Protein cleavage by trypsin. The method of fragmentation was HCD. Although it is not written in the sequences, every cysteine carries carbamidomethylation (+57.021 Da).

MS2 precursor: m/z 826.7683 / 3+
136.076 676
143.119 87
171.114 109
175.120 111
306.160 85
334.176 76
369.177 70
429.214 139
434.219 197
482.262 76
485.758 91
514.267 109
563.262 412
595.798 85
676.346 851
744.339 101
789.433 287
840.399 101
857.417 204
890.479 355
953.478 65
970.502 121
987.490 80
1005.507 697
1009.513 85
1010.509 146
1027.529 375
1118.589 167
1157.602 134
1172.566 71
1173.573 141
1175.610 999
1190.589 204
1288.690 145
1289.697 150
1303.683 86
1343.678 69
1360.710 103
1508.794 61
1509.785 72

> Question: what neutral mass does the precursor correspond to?
Taking the proton mass 1.00728 off the m/z and then multiplying by 3 gives 2477.283 Da.

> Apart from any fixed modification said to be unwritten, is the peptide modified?
None to report.

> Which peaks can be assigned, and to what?
175.12 is y_1 +R | 306.16 is y_2 +M | 434.22 is y_3 +Q | 563.26 is y_4 +E | 676.35 is y_5 +I | 789.43 is y_6 +I | 890.48 is y_7 +T | 1005.51 is y_8 +D | 1118.59 is y_9 +I | 1175.61 is y_10 +G | 1288.69 is y_11 +I | 1508.79 is y_13 +GY | 429.21 is b_4 | 744.34 is b_7 +NSN | 857.42 is b_8 +L | 970.50 is b_9 +L | 1027.53 is b_10 +G | 1190.59 is b_11 +Y | 1303.68 is b_12 +I | 1360.71 is b_13 +G | 987.49 is y_8-H2O | 1157.60 is y_10-H2O | 840.40 is b_8-NH3 | 953.48 is b_9-NH3 | 1009.51 is b_10-H2O | 1010.51 is b_10-NH3 | 1173.57 is b_11-NH3 | 1343.68 is b_13-NH3 | 143.12 is internal-LG-CO | 171.11 is internal-LG | 334.18 is internal-LGY | 136.08 is Y immonium | 1289.70 is y_11 isotope | 1509.79 is y_13 isotope

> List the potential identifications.
1. PMSINSNLLGYIGIDTIIEQMR	firm, 99%